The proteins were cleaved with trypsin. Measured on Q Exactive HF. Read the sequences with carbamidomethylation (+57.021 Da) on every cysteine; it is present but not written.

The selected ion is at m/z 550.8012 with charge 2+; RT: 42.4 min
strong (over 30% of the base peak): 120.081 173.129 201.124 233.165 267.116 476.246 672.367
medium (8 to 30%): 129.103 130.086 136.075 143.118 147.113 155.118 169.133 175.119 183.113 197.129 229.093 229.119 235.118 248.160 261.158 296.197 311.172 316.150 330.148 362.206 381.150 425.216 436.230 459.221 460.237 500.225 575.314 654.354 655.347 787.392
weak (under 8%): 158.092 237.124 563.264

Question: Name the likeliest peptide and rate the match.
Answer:
* LSLDPVNNTK: near certain

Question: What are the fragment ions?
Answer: y1-H2O at 129.103, y1-NH3 at 130.086, y1 at 147.113, internal PV-CO at 169.133, a2 at 173.129, b2-H2O at 183.113, internal PV at 197.129, b2 at 201.124, internal NN at 229.093, internal LD at 229.119, y2 at 248.160, b3-H2O at 296.197, internal PVN at 311.172, internal SLD at 316.150, y3 at 362.206, internal PVNN at 425.216, y4-NH3 at 459.221, y4 at 476.246, y5 at 575.314, y6-H2O at 654.354, y6 at 672.367, y7 at 787.392

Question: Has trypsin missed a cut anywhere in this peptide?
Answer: Zero missed sites.

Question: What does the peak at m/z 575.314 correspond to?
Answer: For m/z 575.314, the assignment is y5: the last 5 residues (VNNTK), charge 1+.

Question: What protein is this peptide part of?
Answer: Copper resistance protein C (PMI1008, B4EVN2, Proteus mirabilis), residues 84 to 93.